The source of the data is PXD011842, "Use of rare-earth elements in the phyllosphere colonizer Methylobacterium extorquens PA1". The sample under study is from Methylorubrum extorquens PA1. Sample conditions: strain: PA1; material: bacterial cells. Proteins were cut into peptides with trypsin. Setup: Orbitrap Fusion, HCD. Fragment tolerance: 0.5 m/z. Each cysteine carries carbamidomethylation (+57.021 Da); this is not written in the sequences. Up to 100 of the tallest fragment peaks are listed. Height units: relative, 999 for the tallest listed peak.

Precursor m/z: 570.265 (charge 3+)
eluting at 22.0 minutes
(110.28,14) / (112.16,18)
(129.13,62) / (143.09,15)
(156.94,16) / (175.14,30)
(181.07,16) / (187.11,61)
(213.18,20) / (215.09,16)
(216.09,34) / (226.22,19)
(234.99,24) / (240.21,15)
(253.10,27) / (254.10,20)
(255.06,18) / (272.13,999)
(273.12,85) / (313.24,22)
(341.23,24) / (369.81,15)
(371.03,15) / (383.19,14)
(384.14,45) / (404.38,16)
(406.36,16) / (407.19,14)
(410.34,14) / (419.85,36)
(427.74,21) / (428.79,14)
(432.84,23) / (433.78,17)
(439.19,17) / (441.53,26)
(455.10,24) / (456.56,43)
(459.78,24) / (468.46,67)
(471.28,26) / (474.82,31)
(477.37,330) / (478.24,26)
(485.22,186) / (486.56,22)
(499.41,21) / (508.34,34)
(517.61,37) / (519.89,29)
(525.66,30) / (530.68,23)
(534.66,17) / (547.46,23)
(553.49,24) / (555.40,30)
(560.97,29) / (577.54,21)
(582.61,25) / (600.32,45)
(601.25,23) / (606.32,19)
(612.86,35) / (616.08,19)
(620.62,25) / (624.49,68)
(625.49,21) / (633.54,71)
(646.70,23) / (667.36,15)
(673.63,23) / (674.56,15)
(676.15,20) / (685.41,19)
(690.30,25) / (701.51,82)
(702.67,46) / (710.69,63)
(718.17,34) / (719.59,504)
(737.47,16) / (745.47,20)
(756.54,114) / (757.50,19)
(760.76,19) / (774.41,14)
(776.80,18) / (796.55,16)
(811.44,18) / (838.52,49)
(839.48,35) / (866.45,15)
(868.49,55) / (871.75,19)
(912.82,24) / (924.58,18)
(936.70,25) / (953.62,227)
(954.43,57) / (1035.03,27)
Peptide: RNIADMHDPSQGDPR
Chance of being right: 98%
Alternative assignments: none
Formula: C68H109N25O25S; Calculated monoisotopic mass: 1707.7747 Da; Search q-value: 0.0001; Protein: Succinate--CoA ligase [ADP-forming] subunit beta (mtkA, A0A1S1P402); Position in protein: 227-241; Neutral mass: 1707.773 Da; Residues whose order the peaks leave open: R1-M6, P9-Q11, G12-D13
Matched peaks: 175.14 [y1+], 272.13 [y2+], 756.54 [y7+], 701.51 [b6+], 838.52 [b7+], 419.85 [b7++], 953.62 [b8+], 477.37 [b8++], 633.54 [b11++], 719.59 [b13++], 702.67 [b6+ iso1], 757.50 [y7+ iso1], 954.43 [b8+ iso1]